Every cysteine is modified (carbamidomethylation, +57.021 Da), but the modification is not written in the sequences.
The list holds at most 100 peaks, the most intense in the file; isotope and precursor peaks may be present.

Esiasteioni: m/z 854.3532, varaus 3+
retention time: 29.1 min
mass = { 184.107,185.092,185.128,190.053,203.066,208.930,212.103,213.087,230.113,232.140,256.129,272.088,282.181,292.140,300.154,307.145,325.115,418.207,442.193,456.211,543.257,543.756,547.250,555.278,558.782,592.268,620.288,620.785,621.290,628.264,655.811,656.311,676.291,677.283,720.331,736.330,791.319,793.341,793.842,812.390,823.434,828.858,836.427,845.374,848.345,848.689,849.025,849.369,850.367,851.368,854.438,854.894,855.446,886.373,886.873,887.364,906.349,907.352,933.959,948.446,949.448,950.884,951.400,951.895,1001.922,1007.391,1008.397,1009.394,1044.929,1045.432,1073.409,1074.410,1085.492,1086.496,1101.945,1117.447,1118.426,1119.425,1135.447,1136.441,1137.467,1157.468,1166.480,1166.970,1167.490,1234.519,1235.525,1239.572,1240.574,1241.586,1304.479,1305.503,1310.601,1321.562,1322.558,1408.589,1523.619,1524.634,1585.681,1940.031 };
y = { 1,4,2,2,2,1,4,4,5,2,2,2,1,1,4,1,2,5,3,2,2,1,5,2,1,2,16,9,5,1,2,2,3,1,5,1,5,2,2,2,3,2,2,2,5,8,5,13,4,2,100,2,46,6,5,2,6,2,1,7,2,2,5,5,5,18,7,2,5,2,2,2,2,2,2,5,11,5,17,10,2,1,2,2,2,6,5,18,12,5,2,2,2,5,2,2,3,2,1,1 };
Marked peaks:
592.268 → y5
720.331 → y6 +Q
849.369 → y7 +E
948.446 → y8 +V
1085.492 → y9 +H
543.257 → y9^2+
1239.572 → y11 +PG
620.288 → y11^2+
1310.601 → y12 +A
655.811 → y12^2+
1585.681 → y14 +DC
793.341 → y14^2+
828.858 → y15^2+ +A
886.373 → y16^2+ +D
950.884 → y17^2+ +E
1044.929 → y19^2+ +ST
1101.945 → y20^2+ +N
1166.480 → y21^2+ +E
230.113 → b2 +QT
1157.468 → y21-H2O^2+
212.103 → b2-H2O
213.087 → b2-NH3
1073.409 → b10-H2O
1304.479 → b12-H2O
848.345 → p-H2O^3+
203.066 → int SD
292.140 → int PGH
543.756 → y9^2+ isotope
620.785 → y11^2+ isotope
621.290 → y11^2+ 2nd isotope
656.311 → y12^2+ isotope
793.842 → y14^2+ isotope
850.367 → y7 isotope
851.368 → y7 2nd isotope
886.873 → y16^2+ isotope
949.448 → y8 isotope
1045.432 → y19^2+ isotope
1074.410 → b10-H2O isotope
1086.496 → y9 isotope
1240.574 → y11 isotope
1241.586 → y11 2nd isotope
First choice: QTENSTEDADCAPGHVEQNTSDR
Estimated probability: 99%
Mods: only the fixed ones; Elemental formula: C98H153N33O46S; Share of listed intensity explained: 33%; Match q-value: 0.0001; Organism: Mus musculus
Another precursor seems to contribute: IADSSVQTDDEEGEGR/2 at m/z 854.37, with b2 185.128, y2 232.140, b3 300.154, y4 418.207, y5 547.250, y6 676.291, y7 791.319, y8 906.349, y9 1007.391, y10 1135.447, y11 1234.519, y13 1408.589, y14 1523.619

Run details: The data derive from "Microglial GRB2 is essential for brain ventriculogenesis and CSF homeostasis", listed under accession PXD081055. The analysed material came from Mus musculus. Experimental condition: material: whole brain; genotype: wild type (Grb2 fl/fl control). The protein sample was treated with trypsin for digestion. Note that the data were acquired on Q Exactive Plus with HCD fragmentation.